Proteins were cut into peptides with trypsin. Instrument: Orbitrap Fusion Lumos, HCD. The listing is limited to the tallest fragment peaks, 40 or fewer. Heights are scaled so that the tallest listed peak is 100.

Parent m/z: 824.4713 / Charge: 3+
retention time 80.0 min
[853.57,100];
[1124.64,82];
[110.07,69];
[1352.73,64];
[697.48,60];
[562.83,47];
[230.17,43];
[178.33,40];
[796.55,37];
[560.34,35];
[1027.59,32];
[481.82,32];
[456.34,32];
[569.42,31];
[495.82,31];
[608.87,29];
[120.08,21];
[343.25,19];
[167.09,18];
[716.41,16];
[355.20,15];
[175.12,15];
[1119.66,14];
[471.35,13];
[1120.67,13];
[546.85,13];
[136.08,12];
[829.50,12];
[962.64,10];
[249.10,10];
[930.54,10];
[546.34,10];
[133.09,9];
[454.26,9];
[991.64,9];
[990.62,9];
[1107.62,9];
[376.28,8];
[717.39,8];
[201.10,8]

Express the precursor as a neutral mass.
The m/z less the proton mass (1.00728), all multiplied by 3, is 2470.392 Da.

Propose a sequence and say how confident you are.
(+229.16)-LLIQVGHEPMPPTLGTNVLGR [99%]

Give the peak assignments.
{"110.07": "H immonium", "175.12": "y1", "230.17": "intact tag", "343.25": "b1", "456.34": "b2", "495.82": "b7(2+)", "560.34": "b8(2+)", "562.83": "y11(2+)", "569.42": "b3", "608.87": "b9(2+)", "697.48": "b4", "716.41": "y7", "796.55": "b5", "829.50": "y8", "853.57": "b6", "930.54": "y9", "990.62": "b7", "1027.59": "y10", "1107.62": "y11-17", "1124.64": "y11", "1352.73": "y13"}

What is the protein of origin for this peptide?
Mitochondrial carrier homolog 1 (MTCH1, Q9NZJ7), residues 104 to 124.

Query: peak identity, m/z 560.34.
Ion: b8(2+). m/z: 560.34. Corresponds to the first 8 residues (LLIQVGHE), charge 2+.

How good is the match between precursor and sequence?
The deviation from the calculated m/z of 824.4717 is -0.5 ppm.